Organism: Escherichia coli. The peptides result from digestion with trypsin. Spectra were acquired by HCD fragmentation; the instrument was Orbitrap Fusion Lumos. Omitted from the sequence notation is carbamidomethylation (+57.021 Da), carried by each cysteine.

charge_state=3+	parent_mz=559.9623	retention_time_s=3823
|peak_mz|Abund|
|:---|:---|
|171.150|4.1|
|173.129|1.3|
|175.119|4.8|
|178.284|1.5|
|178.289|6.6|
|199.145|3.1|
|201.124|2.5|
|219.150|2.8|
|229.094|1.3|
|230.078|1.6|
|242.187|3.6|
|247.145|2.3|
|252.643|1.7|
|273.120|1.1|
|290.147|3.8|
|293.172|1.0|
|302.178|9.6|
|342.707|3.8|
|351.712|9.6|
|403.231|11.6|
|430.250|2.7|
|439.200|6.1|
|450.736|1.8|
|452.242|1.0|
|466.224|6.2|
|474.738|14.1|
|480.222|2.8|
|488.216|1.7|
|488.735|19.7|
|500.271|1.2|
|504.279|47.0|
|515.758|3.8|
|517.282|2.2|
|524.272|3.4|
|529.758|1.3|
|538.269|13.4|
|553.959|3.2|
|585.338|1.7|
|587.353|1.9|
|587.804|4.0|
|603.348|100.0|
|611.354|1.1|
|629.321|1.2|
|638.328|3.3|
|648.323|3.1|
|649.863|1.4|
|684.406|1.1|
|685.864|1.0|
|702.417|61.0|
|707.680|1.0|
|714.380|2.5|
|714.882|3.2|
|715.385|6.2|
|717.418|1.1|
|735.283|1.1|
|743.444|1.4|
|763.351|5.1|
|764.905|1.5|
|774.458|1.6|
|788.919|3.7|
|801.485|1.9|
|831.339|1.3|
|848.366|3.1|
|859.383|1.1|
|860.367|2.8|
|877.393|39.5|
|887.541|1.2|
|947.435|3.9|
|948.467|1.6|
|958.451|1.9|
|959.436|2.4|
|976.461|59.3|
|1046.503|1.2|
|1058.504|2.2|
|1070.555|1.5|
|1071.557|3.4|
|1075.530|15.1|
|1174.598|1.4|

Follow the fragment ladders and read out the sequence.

The 3+ precursor ion, m/z 559.9623, has neutral mass 1676.865 Da.

y series | from C-terminus | start H2O + H+ (19.018):
y1 175.119: +156.101 = R
y2 290.147: +115.028 = D
y3 403.231: +113.084 = L/I
y4 504.279: +101.048 = T
y5 603.348: +99.069 = V
y6 702.417: +99.069 = V
y7 801.485: +99.068 = V
From the final y ion to the whole peptide (MH+): 876.39 = a gap that this step does not resolve

Starting from a proton (1.007), the b series reads from the N-terminus:
b2 242.187: +241.180 = a gap that could be K + L/I
b4 430.250: +188.063 = a gap that could be G + M, or S + T
b5 517.282: +87.032 = S
b6 648.323: +131.041 = M
b7 763.351: +115.028 = D
b8 877.393: +114.042 = N
b9 976.461: +99.068 = V
b10 1075.530: +99.069 = V
b11 1174.598: +99.068 = V

That gives <241.180><188.063>SMDNVVVTLDR; these steps do not settle the rest. Each L may be isoleucine.

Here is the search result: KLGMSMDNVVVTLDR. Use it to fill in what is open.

The gap of 241.180 is KL, calculated 241.179.
The gap of 188.063 is GM, calculated 188.062.
Whole peptide: calculated 1676.859 Da, measured 1676.865.

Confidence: secure
Identified fragments: 175.119 -> y1, 290.147 -> y2, 403.231 -> y3, 504.279 -> y4, 252.643 -> y4(2+), 603.348 -> y5, 302.178 -> y5(2+), 702.417 -> y6, 351.712 -> y6(2+), 801.485 -> y7, 242.187 -> b2, 430.250 -> b4, 517.282 -> b5, 648.323 -> b6, 763.351 -> b7, 877.393 -> b8, 439.200 -> b8(2+), 976.461 -> b9, 488.735 -> b9(2+), 1075.530 -> b10, 538.269 -> b10(2+), 1174.598 -> b11, 587.804 -> b11(2+), 638.328 -> b12(2+), 273.120 -> y2-NH3, 585.338 -> y5-H2O, 293.172 -> y5-H2O(2+), 684.406 -> y6-H2O, 342.707 -> y6-H2O(2+), 859.383 -> b8-H2O, 860.367 -> b8-NH3, 958.451 -> b9-H2O, 959.436 -> b9-NH3, 480.222 -> b9-NH3(2+), 1058.504 -> b10-NH3, 529.758 -> b10-NH3(2+), 629.321 -> b12-H2O(2+), 685.864 -> b13-H2O(2+), 948.467 -> a9, 553.959 -> precursor-H2O(3+), 171.150 -> internal-VV-CO, 173.129 -> internal-VT-CO, 199.145 -> internal-VV, 201.124 -> internal-VT, 230.078 -> internal-DN